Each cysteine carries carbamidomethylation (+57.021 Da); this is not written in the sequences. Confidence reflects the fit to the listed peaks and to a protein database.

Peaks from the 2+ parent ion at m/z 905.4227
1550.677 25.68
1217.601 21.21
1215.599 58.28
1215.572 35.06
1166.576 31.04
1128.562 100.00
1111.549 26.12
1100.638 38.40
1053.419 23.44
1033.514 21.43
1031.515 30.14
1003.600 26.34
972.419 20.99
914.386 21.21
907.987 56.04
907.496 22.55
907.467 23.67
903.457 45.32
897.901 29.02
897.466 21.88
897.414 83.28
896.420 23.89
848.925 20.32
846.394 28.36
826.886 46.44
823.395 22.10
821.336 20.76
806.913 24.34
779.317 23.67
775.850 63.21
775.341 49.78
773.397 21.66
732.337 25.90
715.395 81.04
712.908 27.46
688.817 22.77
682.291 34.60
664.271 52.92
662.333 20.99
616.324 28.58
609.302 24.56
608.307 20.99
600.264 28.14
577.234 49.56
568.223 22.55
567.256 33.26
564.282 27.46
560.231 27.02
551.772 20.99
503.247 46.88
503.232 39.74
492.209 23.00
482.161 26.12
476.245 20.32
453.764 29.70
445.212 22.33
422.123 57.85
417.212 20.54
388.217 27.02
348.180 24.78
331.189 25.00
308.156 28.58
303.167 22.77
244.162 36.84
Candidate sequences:
- LFSSCSPQGMVLDGSPK	99%
Mass error: -7.1 ppm
Share of listed intensity explained: 35%
Order not shown by the fragments: L1-F2, S3-C5, G9-M10, G14-S15, P16-K17
What each peak is: 244.162 = y2 | 388.217 = y4 | 503.247 = y5 | 616.324 = y6 | 715.395 = y7 | 903.457 = y9 | 1031.515 = y10 | 1128.562 = y11 | 1215.599 = y12 | 608.307 = y12++ | 775.341 = y15++ | 682.291 = b6 | 1111.549 = y11-NH3 | 417.212 = b4-H2O | 577.234 = b5-H2O | 664.271 = b6-H2O | 896.420 = precursor-H2O++

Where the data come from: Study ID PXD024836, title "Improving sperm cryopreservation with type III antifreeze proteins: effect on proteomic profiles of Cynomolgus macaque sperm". The sample: organism: Macaca fascicularis; material: sperm. Proteins were proteolysed with trypsin. Instrument used: timsTOF Pro.